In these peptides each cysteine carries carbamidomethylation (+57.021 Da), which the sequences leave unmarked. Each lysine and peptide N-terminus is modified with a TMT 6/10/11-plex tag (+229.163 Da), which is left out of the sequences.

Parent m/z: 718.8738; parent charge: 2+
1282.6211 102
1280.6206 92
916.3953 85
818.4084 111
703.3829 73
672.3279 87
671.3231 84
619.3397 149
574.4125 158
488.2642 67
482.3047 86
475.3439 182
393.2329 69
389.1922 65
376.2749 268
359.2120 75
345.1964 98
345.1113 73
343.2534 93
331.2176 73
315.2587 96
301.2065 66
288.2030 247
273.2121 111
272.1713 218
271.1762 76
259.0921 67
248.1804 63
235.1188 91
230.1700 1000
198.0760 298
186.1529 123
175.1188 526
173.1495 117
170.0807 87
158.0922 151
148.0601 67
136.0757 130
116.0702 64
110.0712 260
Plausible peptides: {"LSSGEDTTELR": "almost certain"}
Molecular formula: C56[13C]4H102N15[15N]O24
Share of listed intensity explained: 42%
Bonds covered: 5 of 10
Source protein: RNA-binding protein 27 (RBM27, Q9P2N5)
Residues: 913-923
Species: Homo sapiens
Order taken from the database: S2-E5, T7-E9
Ions assigned: 175.1188 (y1+), 288.2030 (y2+), 619.3397 (y5+), 343.2534 (b1+), 703.3829 (b5+), 818.4084 (b6+), 158.0922 (y1-NH3+), 271.1762 (y2-NH3+), 315.2587 (a1+), 230.1700 (whole tag)

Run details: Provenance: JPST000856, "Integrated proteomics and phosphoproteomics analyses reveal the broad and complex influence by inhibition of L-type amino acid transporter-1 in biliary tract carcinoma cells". Biological source: Homo sapiens. Sample conditions: strain: HuCCT1; material: biliary tract cancer cells; extract: whole proteome. Cleaved with trypsin. The mass spectrometer used for acquisition was Q Exactive.